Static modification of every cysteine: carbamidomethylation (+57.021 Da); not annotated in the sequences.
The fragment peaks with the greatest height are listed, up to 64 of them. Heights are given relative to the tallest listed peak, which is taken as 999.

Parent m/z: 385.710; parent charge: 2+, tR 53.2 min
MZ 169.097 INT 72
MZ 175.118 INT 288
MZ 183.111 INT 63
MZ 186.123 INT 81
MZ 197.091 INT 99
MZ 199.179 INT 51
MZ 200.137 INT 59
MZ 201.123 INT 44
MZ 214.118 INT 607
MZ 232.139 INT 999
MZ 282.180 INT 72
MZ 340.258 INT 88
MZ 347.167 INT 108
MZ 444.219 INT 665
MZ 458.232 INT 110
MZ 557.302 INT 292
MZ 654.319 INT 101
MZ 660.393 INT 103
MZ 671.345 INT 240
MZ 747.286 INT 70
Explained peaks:
175.118 → y_1
232.139 → y_2
347.167 → y_3
444.219 → y_4
557.302 → y_5
671.345 → y_6
214.118 → b_2
654.319 → y_6-NH3
197.091 → b_2-NH3
186.123 → a_2
Interpretation: VNLPDGR
Match confidence: very high
Competing matches: -
Elemental formula: C32H55N11O11; Calculated mass: 769.4083 Da; Intensity explained: 83%; Bond coverage: 6 of 6; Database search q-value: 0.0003; Order not fixed by the main ion series: none

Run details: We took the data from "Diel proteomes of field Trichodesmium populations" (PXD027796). Experimental condition: organism: Trichodesmium; material: colonies of mixed morphology; setting: open ocean surface, subtropical Atlantic; extract: SDS protein extract, tryptic digest. The peptides result from digestion with trypsin. Acquisition was done on Q Exactive HF.